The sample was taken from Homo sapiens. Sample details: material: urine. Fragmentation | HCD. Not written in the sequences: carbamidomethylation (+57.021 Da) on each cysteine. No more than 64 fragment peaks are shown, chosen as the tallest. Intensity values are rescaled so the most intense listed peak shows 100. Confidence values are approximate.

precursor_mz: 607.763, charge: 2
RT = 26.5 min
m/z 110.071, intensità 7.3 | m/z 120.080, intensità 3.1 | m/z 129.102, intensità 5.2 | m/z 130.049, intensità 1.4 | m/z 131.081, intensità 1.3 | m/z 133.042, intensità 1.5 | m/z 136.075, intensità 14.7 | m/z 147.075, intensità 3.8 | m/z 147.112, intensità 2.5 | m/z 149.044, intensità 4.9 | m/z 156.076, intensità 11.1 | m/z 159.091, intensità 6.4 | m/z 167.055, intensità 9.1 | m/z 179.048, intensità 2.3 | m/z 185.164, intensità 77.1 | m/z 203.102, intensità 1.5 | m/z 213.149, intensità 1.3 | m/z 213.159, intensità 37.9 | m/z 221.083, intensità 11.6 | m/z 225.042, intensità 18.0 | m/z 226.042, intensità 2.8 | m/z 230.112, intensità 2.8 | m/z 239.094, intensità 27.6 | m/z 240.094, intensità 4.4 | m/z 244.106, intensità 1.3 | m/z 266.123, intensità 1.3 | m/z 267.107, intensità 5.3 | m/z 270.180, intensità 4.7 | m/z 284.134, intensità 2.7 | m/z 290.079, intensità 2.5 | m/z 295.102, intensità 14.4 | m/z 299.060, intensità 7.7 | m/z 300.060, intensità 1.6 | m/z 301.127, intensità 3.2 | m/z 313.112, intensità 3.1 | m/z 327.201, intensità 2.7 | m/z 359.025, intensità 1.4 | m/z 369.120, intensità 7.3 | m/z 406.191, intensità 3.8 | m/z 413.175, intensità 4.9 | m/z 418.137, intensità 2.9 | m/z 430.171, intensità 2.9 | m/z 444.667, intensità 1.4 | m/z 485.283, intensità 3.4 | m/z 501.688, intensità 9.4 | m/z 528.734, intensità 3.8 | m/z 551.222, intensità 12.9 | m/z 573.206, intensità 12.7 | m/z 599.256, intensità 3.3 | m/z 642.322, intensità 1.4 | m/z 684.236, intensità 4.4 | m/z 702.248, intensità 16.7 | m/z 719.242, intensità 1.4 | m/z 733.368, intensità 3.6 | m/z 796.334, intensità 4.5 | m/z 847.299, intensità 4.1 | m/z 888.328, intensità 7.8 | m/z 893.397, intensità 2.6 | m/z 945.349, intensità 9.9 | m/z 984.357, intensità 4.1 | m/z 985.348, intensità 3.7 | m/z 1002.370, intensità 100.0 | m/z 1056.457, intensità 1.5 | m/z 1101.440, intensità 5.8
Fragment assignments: 156.076 [y1 +H] | 284.134 [y2 +Q] | 413.175 [y3 +E] | 573.206 [y4 +C] | 702.248 [y5 +E] | 888.328 [y6 +W] | 444.667 [y6++] | 945.349 [y7 +G] | 1002.370 [y8 +G] | 501.688 [y8++] | 1101.440 [y9 +V] | 551.222 [y9++] | 213.159 [b2 +IV] | 270.180 [b3 +G] | 327.201 [b4 +G] | 642.322 [b6 +WE] | 266.123 [y2-H2O] | 267.107 [y2-NH3] | 684.236 [y5-H2O] | 984.357 [y8-H2O] | 985.348 [y8-NH3] | 185.164 [a2] | 599.256 [prec-NH3++] | 244.106 [internal GW] | 290.079 [internal EC] | 301.127 [internal GGW] | 418.137 [internal CEQ] | 430.171 [internal GGWE] | 110.071 [Imm-H] | 133.042 [Imm-C(cam)] | 159.091 [Imm-W]
Suggested sequence: IVGGWECEQH [99%]
Elemental formula: C52H75N15O17S
Explained intensity: 67%
Protein match: Kallikrein-1 (KLK1, P06870)
Location: 25-34
Protein's organism: Homo sapiens
Precursor neutral mass: 1213.511 Da